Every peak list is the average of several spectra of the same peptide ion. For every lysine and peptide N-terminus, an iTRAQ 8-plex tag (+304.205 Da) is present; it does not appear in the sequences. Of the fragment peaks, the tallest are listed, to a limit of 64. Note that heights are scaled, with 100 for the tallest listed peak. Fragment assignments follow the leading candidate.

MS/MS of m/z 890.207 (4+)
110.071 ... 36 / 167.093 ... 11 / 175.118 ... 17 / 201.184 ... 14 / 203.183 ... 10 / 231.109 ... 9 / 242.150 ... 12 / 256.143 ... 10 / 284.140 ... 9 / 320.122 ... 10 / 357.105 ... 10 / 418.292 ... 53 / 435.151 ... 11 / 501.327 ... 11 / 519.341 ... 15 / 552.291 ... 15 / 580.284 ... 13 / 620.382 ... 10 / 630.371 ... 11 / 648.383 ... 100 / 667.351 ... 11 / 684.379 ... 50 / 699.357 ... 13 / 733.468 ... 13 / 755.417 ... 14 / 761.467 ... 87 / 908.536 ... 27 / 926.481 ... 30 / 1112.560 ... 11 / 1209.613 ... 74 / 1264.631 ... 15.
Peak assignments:
110.071  imm. H
175.118  y1
242.150  int. LQ
256.143  int. PW-CO
284.140  int. PW
320.122  int. FGD
418.292  b1
435.151  int. FGDD
501.327  b2-H2O
519.341  b2
620.382  a3
630.371  b3-H2O
648.383  b3
667.351  y7-NH3
684.379  y7
733.468  a4
755.417  y8
761.467  b4
908.536  b5
926.481  y10
1112.560  y11
1209.613  y12
1264.631  b9-H2O
Candidate peptides:
#1 LTEIFGDDSVLQFGGGTLGHPWGNAPGAVANR [0.90]
PTMs: only the fixed ones | Matched intensity: 87% | Residues whose order the peaks leave open: G6-H20, G23-N24, P26-N31

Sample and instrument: Organism of origin: Arabidopsis thaliana. The fragmentation method was HCD.